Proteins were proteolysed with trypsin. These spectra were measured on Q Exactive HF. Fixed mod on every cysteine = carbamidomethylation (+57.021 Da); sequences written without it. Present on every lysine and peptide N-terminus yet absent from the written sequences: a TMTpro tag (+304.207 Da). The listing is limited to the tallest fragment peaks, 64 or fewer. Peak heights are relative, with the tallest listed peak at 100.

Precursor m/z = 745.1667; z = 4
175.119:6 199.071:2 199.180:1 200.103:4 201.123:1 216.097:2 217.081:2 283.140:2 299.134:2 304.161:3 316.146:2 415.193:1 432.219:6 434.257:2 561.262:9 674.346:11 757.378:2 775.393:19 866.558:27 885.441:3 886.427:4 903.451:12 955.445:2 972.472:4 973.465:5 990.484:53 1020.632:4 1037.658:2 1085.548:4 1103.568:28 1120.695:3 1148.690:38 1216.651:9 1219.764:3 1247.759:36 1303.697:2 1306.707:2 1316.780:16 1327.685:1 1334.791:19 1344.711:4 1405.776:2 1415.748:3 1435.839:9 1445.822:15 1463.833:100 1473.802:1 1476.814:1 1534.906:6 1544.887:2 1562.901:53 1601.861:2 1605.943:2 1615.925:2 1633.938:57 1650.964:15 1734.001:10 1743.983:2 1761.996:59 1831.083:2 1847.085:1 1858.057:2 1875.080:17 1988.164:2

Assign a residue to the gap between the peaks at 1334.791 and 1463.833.
Observed 129.042, residue mass 129.043, matched to glutamate (E).

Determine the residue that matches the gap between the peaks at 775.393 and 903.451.
It works out to 128.058, which fits glutamine (Q) (residue mass 128.059).

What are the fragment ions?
[(175.119, "y1"), (304.161, "y2"), (432.219, "y3"), (561.262, "y4"), (674.346, "y5"), (775.393, "y6"), (903.451, "y7"), (990.484, "y8"), (1103.568, "y9"), (1216.651, "y10"), (1344.711, "y11"), (1415.748, "y12"), (434.257, "b1"), (866.558, "b2"), (1020.632, "b4"), (1148.690, "b5"), (1247.759, "b6"), (1334.791, "b7"), (1463.833, "b8"), (1562.901, "b9"), (1633.938, "b10"), (1761.996, "b11"), (1875.080, "b12"), (1988.164, "b13"), (415.193, "y3-NH3"), (757.378, "y6-H2O"), (885.441, "y7-H2O"), (886.427, "y7-NH3"), (972.472, "y8-H2O"), (973.465, "y8-NH3"), (1085.548, "y9-H2O"), (1327.685, "y11-NH3"), (1316.780, "b7-H2O"), (1445.822, "b8-H2O"), (1544.887, "b9-H2O"), (1615.925, "b10-H2O"), (1743.983, "b11-H2O"), (1858.057, "b12-NH3"), (1120.695, "a5"), (1219.764, "a6"), (1435.839, "a8"), (1534.906, "a9"), (1605.943, "a10"), (1734.001, "a11"), (1847.085, "a12"), (199.071, "int. SE-H2O"), (200.103, "int. AQ"), (201.123, "int. IS"), (216.097, "int. SQ"), (217.081, "int. SE"), (283.140, "int. PGQ")]

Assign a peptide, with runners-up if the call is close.
EKPGQVSEVAQLISQTLEQER (prob. 99%)

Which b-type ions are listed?
b1, b2, b4, b5, b6, b7, b8, b9, b10, b11, b12 and b13.